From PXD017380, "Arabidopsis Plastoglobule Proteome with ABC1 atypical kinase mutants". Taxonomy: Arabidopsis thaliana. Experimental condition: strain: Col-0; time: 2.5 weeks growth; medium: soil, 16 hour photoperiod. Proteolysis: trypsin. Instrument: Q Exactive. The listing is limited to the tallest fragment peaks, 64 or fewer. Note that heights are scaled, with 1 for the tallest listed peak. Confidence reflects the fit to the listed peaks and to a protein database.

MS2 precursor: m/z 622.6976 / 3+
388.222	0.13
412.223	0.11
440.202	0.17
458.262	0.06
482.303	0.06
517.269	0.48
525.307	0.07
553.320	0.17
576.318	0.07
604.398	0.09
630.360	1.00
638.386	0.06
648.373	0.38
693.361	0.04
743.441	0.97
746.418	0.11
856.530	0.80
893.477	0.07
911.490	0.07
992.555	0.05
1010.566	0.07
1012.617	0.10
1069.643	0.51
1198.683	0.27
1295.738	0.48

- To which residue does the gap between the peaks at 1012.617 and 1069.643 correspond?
  The interval measures 57.026 and matches glycine (G), residue mass 57.021.

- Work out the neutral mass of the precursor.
  1865.071 Da, where the mass equals 3 times (m/z − 1.00728).

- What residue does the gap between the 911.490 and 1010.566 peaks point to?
  Gap 99.076: valine (V), residue mass 99.068.

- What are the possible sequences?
  SLVASLPEGGVLLLENVR
Reliability: 99%

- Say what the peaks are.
  y5 at 630.36, y6 at 743.44, y7 at 856.53, y10 at 1069.64, y12 at 1295.74, y4 at 517.27, y12++ at 648.37, y11 at 1198.68, y9 at 1012.62, b10-H2O at 893.48, b11 at 1010.57, b10 at 911.49, b5 at 458.26, b11-H2O at 992.56

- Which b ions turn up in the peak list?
  b5, b10 and b11.

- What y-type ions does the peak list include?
  y4, y5, y6, y7, y9, y10, y11 and y12.